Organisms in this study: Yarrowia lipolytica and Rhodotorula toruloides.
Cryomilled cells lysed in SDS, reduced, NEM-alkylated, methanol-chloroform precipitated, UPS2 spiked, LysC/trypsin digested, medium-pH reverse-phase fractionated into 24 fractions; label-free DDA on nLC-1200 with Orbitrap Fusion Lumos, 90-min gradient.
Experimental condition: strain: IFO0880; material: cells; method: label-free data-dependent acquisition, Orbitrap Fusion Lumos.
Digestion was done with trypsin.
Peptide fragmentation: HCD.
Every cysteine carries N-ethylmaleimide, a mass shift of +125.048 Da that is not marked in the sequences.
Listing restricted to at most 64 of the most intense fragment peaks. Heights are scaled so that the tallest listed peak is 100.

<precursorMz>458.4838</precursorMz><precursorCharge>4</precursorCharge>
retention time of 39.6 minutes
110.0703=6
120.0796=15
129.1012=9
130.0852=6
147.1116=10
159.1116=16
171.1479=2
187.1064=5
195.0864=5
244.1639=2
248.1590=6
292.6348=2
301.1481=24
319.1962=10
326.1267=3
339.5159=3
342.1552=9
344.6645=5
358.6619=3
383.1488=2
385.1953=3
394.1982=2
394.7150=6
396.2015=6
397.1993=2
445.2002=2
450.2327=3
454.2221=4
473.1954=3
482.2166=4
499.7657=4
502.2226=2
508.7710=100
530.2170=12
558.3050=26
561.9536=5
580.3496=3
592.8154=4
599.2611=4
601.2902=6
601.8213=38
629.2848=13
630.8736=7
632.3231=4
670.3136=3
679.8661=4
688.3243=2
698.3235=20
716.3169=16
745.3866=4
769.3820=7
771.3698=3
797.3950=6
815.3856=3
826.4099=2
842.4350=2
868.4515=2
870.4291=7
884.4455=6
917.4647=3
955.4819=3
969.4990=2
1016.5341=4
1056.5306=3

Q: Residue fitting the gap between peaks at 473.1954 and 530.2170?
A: The spacing comes out at 57.0216. That corresponds to glycine (G), residue mass 57.0215.

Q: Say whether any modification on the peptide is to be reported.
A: No.

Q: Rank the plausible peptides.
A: FGHMGVSVVERPTDATK, 99%

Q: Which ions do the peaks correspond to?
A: Imm-H 110.0703, Imm-F 120.0796, y1-H2O 129.1012, y1-NH3 130.0852, y1 147.1116, int. VS-CO 159.1116, int. VS 187.1064, int. GH 195.0864, y2 248.1590, y3 319.1962, int. GHM 326.1267, y9+++ 339.5159, b3 342.1552, b7++ 358.6619, int. GHMG 383.1488, y7++ 394.7150, a4 445.2002, y8-H2O++ 450.2327, prec-NH3++++ 454.2221, b4 473.1954, y9-H2O++ 499.7657, a5 502.2226, y9++ 508.7710, b5 530.2170, y10++ 558.3050, y16+++ 561.9536, y11-H2O++ 592.8154, a6 601.2902, y11++ 601.8213, b6 629.2848, y6 632.3231, y13++ 679.8661, a7 688.3243, b7 716.3169, y14++ 745.3866, b8 815.3856, y8 917.4647, y9 1016.5341

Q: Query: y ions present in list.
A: y1, y2, y3, y6, y7, y8, y9, y10, y11, y13, y14 and y16.

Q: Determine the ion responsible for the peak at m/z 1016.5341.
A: That peak, m/z 1016.5341, is y9: the last 9 residues (VERPTDATK), charge 1+.

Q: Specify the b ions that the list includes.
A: b3, b4, b5, b6, b7 and b8.

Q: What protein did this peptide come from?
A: alanine--glyoxylate transaminase (FGENESH: predicted gene_1.400, A0A0K3C4I8, Rhodotorula toruloides), residues 358 to 374 (not unique: other genes encoding it, 1).